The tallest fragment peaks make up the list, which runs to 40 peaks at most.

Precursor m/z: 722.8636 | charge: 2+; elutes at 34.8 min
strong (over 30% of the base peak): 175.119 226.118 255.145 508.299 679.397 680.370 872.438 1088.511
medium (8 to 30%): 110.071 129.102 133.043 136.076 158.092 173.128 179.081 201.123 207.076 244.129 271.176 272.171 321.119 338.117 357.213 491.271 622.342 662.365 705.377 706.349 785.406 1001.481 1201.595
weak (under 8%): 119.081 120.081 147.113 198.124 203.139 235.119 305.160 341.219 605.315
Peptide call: (+43.01)-SLLSESYNPHVR
Confidence: confident, 99%
Modified residues: carbamylation on the N-terminus | Molecular formula: C62H97N19O21 | Calculated mass: 1443.7106 Da | Matched intensity: 58% | Cleavages seen: 8 of 11 | Observed mass: 1443.713 Da
Fragment annotation: {"110.071": "immonium H", "136.076": "immonium Y", "158.092": "y1-NH3", "173.128": "int. LS-CO", "175.119": "y1", "201.123": "int. LS", "226.118": "b2-H2O", "235.119": "int. PH", "244.129": "b2", "357.213": "b3", "491.271": "y4-NH3", "508.299": "y4", "605.315": "y5-NH3", "622.342": "y5", "785.406": "y6", "872.438": "y7", "1001.481": "y8", "1088.511": "y9", "1201.595": "y10"}

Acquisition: Organism(s): Homo sapiens. The experiment used HCD for fragmentation.